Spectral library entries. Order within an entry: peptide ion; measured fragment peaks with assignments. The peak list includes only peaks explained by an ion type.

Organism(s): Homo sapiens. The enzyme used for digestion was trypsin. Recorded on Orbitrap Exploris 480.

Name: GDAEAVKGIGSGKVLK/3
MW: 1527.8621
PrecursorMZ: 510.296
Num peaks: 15
102.055 325 imm(E)
129.102 999 y1-H2O
130.086 288 y1-NH3
145.061 197 a2
147.113 460 y1
173.056 345 b2
244.093 317 b3
452.945 280 y14+++
493.822 309 y10++
543.356 188 y11++
578.875 814 y12++
634.390 188 y13-H2O++
643.399 560 y13++
678.916 912 y14++
858.543 295 y9
Conf.: 0.99

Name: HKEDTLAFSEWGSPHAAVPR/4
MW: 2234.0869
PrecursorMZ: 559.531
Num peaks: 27
102.055 109 imm(E)
110.071 386 imm(H)
120.081 867 imm(F)
159.092 308 imm(W)
272.172 304 y2
325.692 118 y6++
353.679 143 b6-H2O++
374.217 295 y7++
437.239 133 y9-H2O++
442.281 173 y4
446.244 353 y9++
513.319 217 y5
530.774 162 y10-NH3++
539.284 917 y10++
594.799 224 y11-H2O++
603.805 345 y11++
611.282 109 b5
638.317 171 y12-H2O++
647.322 999 y12++
720.857 454 y13++
724.363 234 b6
747.429 554 y7
756.376 232 y14++
795.400 392 b7
834.459 117 y8
891.481 481 y9
1077.561 170 y10
Conf.: 0.99

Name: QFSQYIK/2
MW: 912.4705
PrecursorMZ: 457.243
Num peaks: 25
101.071 230 a1
120.081 217 imm(F)
129.102 288 y1-H2O
130.086 348 y1-NH3
136.076 190 imm(Y)
147.113 806 y1
248.139 155 a2
259.108 81 b2-NH3
260.197 379 y2
311.167 123 y5-NH3++
345.156 74 b3-H2O
346.140 77 b3-NH3
379.162 105 int(SQY)
423.261 219 y3
448.238 999 precursor-H2O++
473.213 149 b4-H2O
474.201 128 b4-NH3
534.294 118 y4-NH3
551.317 103 y4
621.327 104 y5-NH3
636.278 271 b5-H2O
637.267 97 b5-NH3
638.354 561 y5
749.358 103 b6-H2O
785.419 115 y6
Conf.: 0.99